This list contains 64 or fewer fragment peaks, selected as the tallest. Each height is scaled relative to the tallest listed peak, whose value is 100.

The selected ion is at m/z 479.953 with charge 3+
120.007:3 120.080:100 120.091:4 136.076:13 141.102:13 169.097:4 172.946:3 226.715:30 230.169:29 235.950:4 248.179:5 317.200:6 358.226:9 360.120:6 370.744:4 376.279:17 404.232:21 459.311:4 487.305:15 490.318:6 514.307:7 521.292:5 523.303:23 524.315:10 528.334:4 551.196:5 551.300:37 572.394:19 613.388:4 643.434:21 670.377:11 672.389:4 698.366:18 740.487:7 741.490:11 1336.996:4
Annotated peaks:
120.080,imm(F)
551.300,b3
230.169,tag ion
523.303,a3
643.434,y4
404.232,b2
572.394,y3
698.366,b4
376.279,y1
141.102,int(PA-28)
670.377,a4
524.315,a3 13C
740.487,y5
317.200,b1
459.311,y2
169.097,int(PA)
370.744,y5^2+
Candidate peptides:
  [TMT6plex]-SSFFPALT[Dehydrated]K[TMT6plex] (fairly high, 90%)
PTMs: a TMT 6/10/11-plex tag on the N-terminus, dehydration on T8 and a TMT 6/10/11-plex tag on K9
Elemental formula: C64[13C]8H110N12[15N]2O16
Calculated monoisotopic mass: 1436.8433 Da
Intensity explained: 71%
Measured neutral mass: 1436.837 Da
Order not shown by the fragments: none

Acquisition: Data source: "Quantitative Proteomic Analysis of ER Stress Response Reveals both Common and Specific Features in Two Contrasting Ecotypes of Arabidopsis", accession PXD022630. Organism: Arabidopsis thaliana. Experimental condition: material: whole seedlings. The proteins were cleaved with trypsin. Recorded with HCD fragmentation (instrument: Q Exactive).